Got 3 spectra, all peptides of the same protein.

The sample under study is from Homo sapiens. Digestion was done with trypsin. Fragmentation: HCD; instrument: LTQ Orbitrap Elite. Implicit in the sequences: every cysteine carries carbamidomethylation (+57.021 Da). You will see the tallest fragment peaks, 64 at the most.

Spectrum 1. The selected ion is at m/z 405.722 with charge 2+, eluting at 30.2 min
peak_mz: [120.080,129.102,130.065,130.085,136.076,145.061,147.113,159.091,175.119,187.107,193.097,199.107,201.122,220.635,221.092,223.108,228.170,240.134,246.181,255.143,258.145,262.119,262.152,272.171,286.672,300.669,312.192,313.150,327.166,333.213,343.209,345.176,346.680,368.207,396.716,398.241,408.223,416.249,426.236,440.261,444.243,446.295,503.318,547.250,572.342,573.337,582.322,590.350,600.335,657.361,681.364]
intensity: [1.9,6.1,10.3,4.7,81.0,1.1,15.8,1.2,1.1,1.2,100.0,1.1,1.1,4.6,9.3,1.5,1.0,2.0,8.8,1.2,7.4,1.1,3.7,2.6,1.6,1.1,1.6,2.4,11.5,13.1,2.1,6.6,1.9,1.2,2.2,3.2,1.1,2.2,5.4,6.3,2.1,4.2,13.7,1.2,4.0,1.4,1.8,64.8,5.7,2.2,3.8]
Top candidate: GYSGLSVK, confident, 99%
Ion assignments: 129.102: y1-H2O, 130.085: y1-NH3, 136.076: immonium Y, 145.061: internal SG, 147.113: y1, 187.107: internal SV, 193.097: a2, 201.122: internal LS, 221.092: b2, 228.170: y2-H2O, 240.134: internal SGL-H2O, 246.181: y2, 258.145: internal SGL, 286.672: y6-H2O(2+), 333.213: y3, 345.176: internal SGLS, 368.207: y7-H2O(2+), 396.716: precursor-H2O(2+), 446.295: y4, 503.318: y5, 547.250: b6-H2O, 572.342: y6-H2O, 590.350: y6

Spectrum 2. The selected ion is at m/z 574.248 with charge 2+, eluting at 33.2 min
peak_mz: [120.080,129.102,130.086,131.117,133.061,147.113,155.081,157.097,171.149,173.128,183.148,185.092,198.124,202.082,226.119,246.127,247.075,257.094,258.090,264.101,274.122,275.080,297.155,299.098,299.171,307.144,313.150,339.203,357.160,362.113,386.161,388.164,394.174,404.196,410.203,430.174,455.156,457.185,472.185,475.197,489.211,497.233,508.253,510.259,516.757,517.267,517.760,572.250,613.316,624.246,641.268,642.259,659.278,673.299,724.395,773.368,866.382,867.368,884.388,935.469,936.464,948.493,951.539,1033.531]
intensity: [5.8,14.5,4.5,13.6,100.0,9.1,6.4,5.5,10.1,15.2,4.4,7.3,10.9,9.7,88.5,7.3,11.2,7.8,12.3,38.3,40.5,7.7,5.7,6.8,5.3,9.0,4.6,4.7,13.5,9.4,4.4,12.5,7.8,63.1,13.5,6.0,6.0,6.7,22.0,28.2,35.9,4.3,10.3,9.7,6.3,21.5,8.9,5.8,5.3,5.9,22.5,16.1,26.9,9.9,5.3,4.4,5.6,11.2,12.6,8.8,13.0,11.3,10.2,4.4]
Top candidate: LCNSPSPQMN, confident, 99%
Ion assignments: 133.061: y1, 157.097: internal SP-CO, 185.092: internal SP, 198.124: internal PQ-CO, 202.082: internal NS, 226.119: internal PQ, 246.127: a2, 247.075: y2-NH3, 264.101: y2, 274.122: b2, 275.080: internal CN, 313.150: internal SPQ, 357.160: internal PQM, 362.113: internal CNS, 388.164: b3, 410.203: internal PSPQ, 457.185: b4-H2O, 472.185: y4-NH3, 475.197: b4, 489.211: y4, 572.250: b5, 641.268: b6-H2O, 642.259: b6-NH3, 659.278: b6, 673.299: y6, 866.382: b8-H2O, 867.368: b8-NH3, 884.388: b8

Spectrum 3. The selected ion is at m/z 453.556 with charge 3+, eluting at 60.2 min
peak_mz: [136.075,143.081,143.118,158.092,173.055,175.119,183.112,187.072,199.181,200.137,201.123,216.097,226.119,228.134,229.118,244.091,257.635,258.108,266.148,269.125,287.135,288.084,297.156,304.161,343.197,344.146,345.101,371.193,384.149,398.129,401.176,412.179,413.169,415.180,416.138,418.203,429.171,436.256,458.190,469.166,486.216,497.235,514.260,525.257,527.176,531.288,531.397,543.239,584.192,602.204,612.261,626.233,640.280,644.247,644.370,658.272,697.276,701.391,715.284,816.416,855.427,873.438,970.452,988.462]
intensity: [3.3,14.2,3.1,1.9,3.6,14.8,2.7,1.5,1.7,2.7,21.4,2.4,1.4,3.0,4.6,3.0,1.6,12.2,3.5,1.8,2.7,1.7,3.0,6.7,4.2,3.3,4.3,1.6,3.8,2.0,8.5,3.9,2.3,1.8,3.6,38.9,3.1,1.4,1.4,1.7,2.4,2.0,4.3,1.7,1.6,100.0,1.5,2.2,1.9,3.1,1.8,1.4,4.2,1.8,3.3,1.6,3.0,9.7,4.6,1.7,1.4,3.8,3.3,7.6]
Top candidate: AADIDGDGILNER, confident, 99%
Ion assignments: 143.081: b2, 158.092: y1-NH3, 173.055: internal DG, 175.119: y1, 187.072: internal AD, 200.137: internal LN-CO, 201.123: internal DI-CO, 216.097: internal NE-CO, 228.134: internal LN, 229.118: internal DI, 244.091: internal NE, 257.635: y4-NH3(2+), 258.108: b3, 266.148: y4(2+), 287.135: y2-NH3, 288.084: internal DGD, 304.161: y2, 343.197: a4, 344.146: internal DID, 345.101: internal DGDG, 371.193: b4, 401.176: y3-NH3, 415.180: internal ADID, 418.203: y3, 486.216: b5, 514.260: y4-NH3, 531.288: y4, 543.239: b6, 644.370: y5, 658.272: b7, 697.276: b8-H2O, 701.391: y6, 715.284: b8, 816.416: y7, 855.427: y8-H2O, 873.438: y8, 970.452: y9-H2O, 988.462: y9

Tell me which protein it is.
Thrombospondin-1 (THBS1, P07996).

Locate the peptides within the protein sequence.
LCNSPSPQMN (461-470), AADIDGDGILNER (798-810), GYSGLSVK (1057-1064).

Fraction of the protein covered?
3% (31 of 1170 residues).